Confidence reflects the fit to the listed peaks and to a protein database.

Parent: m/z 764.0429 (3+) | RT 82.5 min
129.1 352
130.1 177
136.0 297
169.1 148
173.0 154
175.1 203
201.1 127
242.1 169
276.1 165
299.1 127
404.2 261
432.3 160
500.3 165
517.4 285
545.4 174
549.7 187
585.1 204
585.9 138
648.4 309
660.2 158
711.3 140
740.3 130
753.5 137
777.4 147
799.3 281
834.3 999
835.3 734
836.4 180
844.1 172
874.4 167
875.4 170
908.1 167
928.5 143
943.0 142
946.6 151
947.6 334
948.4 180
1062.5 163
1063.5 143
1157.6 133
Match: VGIGAFPTEQNNDIGEMLQTR (99%)
Calculated mass: 2289.1059 Da; Precursor mass error: +0.4 ppm; Intensity explained: 45%; Bonds covered: 10 of 20; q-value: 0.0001; Observed mass: 2289.107 Da
Assigned peaks: y1 (175.1); y2 (276.1); y3 (404.2); y4 (517.4); y5 (648.4); y6 (777.4); y7 (834.3); y8 (947.6); y9 (1062.5); b6 (545.4); y4-NH3 (500.3); a2 (129.1); a3 (242.1); y8 M+1 (948.4)

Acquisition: Derived from Xenopus laevis. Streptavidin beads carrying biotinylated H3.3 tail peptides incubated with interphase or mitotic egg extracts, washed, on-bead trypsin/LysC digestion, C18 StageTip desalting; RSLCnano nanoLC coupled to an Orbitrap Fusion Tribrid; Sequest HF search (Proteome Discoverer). Recorded for this sample: material: egg extract; extract: biotinylated H3.3 N-terminal tail peptide pull-down, streptavidin beads. Proteins were cut into peptides with trypsin. The technique used to fragment the peptides was HCD. Fragments were measured at unit resolution, so match them within 0.5 m/z.